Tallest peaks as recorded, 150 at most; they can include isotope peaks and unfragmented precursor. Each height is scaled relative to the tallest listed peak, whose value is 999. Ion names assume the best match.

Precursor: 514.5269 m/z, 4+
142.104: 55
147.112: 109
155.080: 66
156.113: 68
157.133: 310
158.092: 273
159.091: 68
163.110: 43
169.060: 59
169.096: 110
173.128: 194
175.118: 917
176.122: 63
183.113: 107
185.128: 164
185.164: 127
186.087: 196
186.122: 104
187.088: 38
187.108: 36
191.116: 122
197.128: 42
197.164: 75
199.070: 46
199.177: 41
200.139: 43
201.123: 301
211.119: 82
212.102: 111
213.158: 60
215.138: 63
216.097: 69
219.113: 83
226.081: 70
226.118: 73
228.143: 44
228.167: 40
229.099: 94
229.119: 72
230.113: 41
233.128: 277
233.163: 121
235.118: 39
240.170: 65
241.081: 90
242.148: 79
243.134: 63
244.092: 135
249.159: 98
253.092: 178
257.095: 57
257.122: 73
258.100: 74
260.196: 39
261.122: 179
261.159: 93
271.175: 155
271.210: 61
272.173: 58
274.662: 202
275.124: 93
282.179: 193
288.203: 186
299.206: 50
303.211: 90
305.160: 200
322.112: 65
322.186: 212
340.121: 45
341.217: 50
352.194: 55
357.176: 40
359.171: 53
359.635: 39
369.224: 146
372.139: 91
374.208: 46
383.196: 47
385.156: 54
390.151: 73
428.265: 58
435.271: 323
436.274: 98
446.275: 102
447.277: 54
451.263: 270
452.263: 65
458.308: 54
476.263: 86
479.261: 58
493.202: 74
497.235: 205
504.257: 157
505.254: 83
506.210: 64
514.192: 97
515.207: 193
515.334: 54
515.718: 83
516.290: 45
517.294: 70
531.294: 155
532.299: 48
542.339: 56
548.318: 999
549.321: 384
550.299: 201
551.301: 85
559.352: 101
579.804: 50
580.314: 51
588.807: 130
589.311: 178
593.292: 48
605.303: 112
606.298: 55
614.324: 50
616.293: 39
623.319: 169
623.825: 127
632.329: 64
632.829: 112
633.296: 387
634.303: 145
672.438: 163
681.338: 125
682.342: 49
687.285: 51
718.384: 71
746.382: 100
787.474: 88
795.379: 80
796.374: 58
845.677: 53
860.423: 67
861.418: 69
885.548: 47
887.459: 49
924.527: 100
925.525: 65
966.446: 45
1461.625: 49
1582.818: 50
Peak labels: 175.118: y1 | 288.203: y2 | 451.263: y3 | 548.318: y4 | 274.662: y4²⁺ | 186.122: b1 | 299.206: b2 | 446.275: b3 | 559.352: b4 | 672.438: b5 | 787.474: b6 | 924.527: b7 | 531.294: b8²⁺ | 588.807: b9²⁺ | 632.329: b10²⁺ | 158.092: y1-NH3 | 271.175: y2-NH3 | 282.179: b2-NH3 | 428.265: b3-H2O | 542.339: b4-NH3 | 579.804: b9-H2O²⁺ | 623.319: b10-H2O²⁺ | 271.210: a2 | 322.112: int HDS-H2O | 340.121: int HDS | 374.208: int PYL | 390.151: int DHH | 479.261: int LLDH | 176.122: y1 13C | 447.277: b3 13C | 452.263: y3 13C | 549.321: y4 13C | 589.311: b9²⁺ 13C | 623.825: b10-H2O²⁺ 13C | 925.525: b7 13C
First choice: (cam)-KLFLLDHHDSIMPYLR
Assignment confidence: 65%
Other candidates: K(cam)LFLLDHHDSIMPYLR, 20%
The peaks do not settle the modification site.

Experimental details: Protein cleavage by trypsin. For these spectra the fragmentation method was HCD.